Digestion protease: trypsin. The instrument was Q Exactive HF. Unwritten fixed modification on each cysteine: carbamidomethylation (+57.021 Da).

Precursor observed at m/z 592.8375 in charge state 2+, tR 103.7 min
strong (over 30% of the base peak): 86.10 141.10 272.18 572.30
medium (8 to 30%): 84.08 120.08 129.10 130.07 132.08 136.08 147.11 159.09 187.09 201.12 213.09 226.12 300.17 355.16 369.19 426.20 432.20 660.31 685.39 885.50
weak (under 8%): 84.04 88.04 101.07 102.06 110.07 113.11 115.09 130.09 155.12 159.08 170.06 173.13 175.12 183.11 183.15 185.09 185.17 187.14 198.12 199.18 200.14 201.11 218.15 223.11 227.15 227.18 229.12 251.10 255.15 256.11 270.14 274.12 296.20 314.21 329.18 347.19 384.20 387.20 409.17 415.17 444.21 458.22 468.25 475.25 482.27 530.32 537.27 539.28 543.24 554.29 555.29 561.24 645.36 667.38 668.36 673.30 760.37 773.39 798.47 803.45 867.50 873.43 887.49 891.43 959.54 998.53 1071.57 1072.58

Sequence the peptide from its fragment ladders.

At charge 2+, a precursor m/z of 592.8375 gives a neutral mass of 1183.660 Da.

y ladder, starting at 19.018 for water plus a proton, read from the C-terminus:
y1 147.11: +128.09 = K
y2 218.15: +71.04 = A
y3 347.19: +129.04 = E
y4 475.25: +128.06 = Q
y5 572.30: +97.05 = P
y6 685.39: +113.09 = L/I
y7 798.47: +113.08 = L/I
y8 885.50: +87.03 = S
MH+ minus the last y ion: 299.17 = tentatively L/I + W, order unknown

b series, reading in from the N-terminus, initial value a proton (1.007):
b2 300.17: +299.16 = tentatively L/I + W, order unknown
b3 387.20: +87.03 = S

That gives [299.16]SLLPQEAK; these steps do not settle the rest. L = Leu or Ile.

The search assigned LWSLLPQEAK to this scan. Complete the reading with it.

LW weighs 299.163, for the gap of 299.16.
The whole peptide comes to 1183.660 Da, against 1183.660 measured.

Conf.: 99%
Peak annotations: 147.11 is y1, 218.15 is y2, 347.19 is y3, 475.25 is y4, 572.30 is y5, 685.39 is y6, 798.47 is y7, 885.50 is y8, 300.17 is b2, 387.20 is b3, 129.10 is y1-H2O, 130.09 is y1-NH3, 200.14 is y2-H2O, 201.12 is y2-NH3, 329.18 is y3-H2O, 458.22 is y4-NH3, 554.29 is y5-H2O, 667.38 is y6-H2O, 668.36 is y6-NH3, 867.50 is y8-H2O, 369.19 is b3-H2O, 482.27 is b4-H2O, 272.18 is a2, 198.12 is int(PQ-CO), 199.18 is int(LL-CO), 226.12 is int(PQ), 227.18 is int(LL), 256.11 is int(WS-H2O), 274.12 is int(WS), 296.20 is int(SLL-H2O), 314.21 is int(SLL), 355.16 is int(PQE), 426.20 is int(PQEA), 468.25 is int(LPQE), 84.04 is imm(E-H2O), 84.08 is imm(K-NH3), 86.10 is imm(L/I), 101.07 is imm(Q), 102.06 is imm(E), 159.09 is imm(W)
Probably mixed in: VFHYGSISLIVEPCR, charge 3, m/z 592.97; its peaks: 175.12 is y1, 384.20 is b3, 432.20 is y3, 561.24 is y4, 660.31 is y5, 773.39 is y6, 891.43 is b8